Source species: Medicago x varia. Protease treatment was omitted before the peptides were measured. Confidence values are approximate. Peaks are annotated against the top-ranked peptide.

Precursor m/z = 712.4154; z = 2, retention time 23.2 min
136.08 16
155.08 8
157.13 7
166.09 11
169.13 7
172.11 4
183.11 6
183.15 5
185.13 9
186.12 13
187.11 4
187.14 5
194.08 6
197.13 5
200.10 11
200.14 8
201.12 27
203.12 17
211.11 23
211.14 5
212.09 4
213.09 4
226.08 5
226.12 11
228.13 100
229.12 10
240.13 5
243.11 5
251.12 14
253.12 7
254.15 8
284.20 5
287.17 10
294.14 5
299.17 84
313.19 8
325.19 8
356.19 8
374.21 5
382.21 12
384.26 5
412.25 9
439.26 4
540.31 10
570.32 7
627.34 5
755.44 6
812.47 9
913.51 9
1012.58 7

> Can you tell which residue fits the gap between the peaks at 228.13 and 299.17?
The residue matching the gap of 71.04 is alanine (A), residue mass 71.04.

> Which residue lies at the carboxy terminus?
Leucine or isoleucine (L/I).

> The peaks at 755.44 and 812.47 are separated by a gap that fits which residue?
Taking the difference yields 57.03, in agreement with glycine (G), residue mass 57.02.

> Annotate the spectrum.
GP internal: 155.08
AI-CO internal: 157.13
PV-CO internal: 169.13
QA-CO internal: 172.11
VT-H2O internal: 183.11
AI internal: 185.13
GK internal: 186.12
PV internal: 197.13
QA internal: 200.10
a2: 200.14
VT internal: 201.12
b2-NH3: 211.11
b2: 228.13
y2-NH3: 229.12
QN internal: 243.11
GPV internal: 254.15
AIV internal: 284.20
TGK internal: 287.17
b3: 299.17
QAI internal: 313.19
PVQ internal: 325.19
y3-H2O: 356.19
y3: 374.21
GPVQ internal: 382.21
a4: 384.26
b4: 412.25
y5: 570.32
y6: 627.34
y7: 755.44
y8: 812.47
y9: 913.51
y10: 1012.58

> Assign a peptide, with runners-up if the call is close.
VQAIVTGKGPVQNL
Estimated probability: 0.99

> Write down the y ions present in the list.
y3, y5, y6, y7, y8, y9 and y10.

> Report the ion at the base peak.
The identity of the m/z 228.13 peak is b2: the first 2 residues (VQ), charge 1+.

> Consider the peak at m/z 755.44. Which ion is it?
Ion: y7. m/z: 755.44. Corresponds to the last 7 residues (KGPVQNL), charge 1+.